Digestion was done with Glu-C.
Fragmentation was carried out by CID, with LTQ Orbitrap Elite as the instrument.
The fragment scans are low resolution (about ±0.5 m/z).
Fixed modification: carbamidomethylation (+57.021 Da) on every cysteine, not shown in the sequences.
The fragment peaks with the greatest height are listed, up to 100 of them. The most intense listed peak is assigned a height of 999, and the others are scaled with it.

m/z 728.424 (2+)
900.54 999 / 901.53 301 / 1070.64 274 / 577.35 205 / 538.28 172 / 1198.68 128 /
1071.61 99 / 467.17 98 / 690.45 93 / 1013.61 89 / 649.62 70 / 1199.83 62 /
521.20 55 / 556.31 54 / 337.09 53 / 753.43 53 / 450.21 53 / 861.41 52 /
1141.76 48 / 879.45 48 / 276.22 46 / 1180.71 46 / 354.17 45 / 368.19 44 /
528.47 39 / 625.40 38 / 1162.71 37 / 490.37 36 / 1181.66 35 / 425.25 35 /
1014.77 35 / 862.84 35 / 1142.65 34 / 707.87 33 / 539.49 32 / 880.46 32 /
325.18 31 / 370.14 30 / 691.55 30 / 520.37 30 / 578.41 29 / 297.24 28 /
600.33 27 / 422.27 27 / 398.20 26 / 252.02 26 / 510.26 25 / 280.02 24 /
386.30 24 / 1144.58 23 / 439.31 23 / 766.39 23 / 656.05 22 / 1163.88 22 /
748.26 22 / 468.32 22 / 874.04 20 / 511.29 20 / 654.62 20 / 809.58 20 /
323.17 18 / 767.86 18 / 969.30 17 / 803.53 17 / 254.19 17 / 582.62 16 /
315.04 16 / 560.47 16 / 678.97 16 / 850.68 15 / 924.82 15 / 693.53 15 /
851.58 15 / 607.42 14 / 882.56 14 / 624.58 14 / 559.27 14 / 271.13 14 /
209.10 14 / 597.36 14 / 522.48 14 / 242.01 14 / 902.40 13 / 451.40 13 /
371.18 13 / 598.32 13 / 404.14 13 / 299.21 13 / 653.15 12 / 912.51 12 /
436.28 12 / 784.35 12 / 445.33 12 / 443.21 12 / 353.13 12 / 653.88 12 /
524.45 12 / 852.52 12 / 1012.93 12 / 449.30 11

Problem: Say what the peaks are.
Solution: y2+ (276.22) | y4+ (490.37) | y5+ (577.35) | y6+ (690.45) | y8+ (900.54) | y9+ (1013.61) | y10+ (1070.64) | y11+ (1141.76) | y12+ (1198.68) | b5+ (386.30) | b7+ (556.31) | b9+ (766.39) | b10+ (879.45) | b4-H2O+ (297.24) | b5-H2O+ (368.19) | b6-H2O+ (425.25) | b7-H2O+ (538.28) | b13-H2O+ (1162.71) | a8+ (625.40) | y5+ isotope (578.41) | y6+ isotope (691.55) | b10+ isotope (880.46) | y8+ isotope (901.53) | y9+ isotope (1014.77) | y10+ isotope (1071.61) | y11+ isotope (1142.65) | b13-H2O+ isotope (1163.88) | y12+ isotope (1199.83)

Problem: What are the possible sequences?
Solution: ASVGAGLPIISTLKE (prob. 0.99)

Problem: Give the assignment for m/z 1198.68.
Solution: Peak at m/z 1198.68, assigned y12+: the last 12 residues (GAGLPIISTLKE), charge 1+.

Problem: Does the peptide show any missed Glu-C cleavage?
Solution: Missed sites: 0.

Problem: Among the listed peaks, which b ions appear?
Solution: b5, b7, b9 and b10.

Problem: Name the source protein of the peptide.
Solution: Homoserine dehydrogenase (hom6, O94671), residues 151 to 165.